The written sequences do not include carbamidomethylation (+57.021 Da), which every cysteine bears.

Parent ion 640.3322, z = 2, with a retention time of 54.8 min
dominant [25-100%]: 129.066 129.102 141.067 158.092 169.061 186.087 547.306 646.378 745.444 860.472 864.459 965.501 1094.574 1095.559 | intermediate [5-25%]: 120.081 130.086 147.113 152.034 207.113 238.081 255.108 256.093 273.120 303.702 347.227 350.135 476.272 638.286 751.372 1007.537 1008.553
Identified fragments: 147.113 is y(1) | 347.227 is y(3) | 476.272 is y(4) | 547.306 is y(5) | 646.378 is y(6) | 745.444 is y(7) | 860.472 is y(8) | 1007.537 is y(9) | 1094.574 is y(10) | 186.087 is b(2) | 273.120 is b(3) | 129.102 is y(1)-H2O | 130.086 is y(1)-NH3 | 169.061 is b(2)-NH3 | 255.108 is b(3)-H2O | 256.093 is b(3)-NH3 | 158.092 is a(2) | 350.135 is int(SFD) | 120.081 is Imm-F
Candidate peptides:
1. GQSFDVVAETVK | 99%
Precursor mass error: +3.3 ppm
Matched intensity: 71%
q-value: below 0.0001
Precursor neutral mass: 1278.650 Da
Residues whose order the peaks leave open: G1-Q2, T10-V11

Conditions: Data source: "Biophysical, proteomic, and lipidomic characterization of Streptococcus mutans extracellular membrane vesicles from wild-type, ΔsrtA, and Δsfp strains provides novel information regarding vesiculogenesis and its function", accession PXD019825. Origin (species): Streptococcus mutans serotype C. Conditions of this sample: material: cytoplasmic membrane; medium: Terleckyj defined medium; genotype: sfp deletion. The digesting enzyme was trypsin. The data come from Q Exactive HF.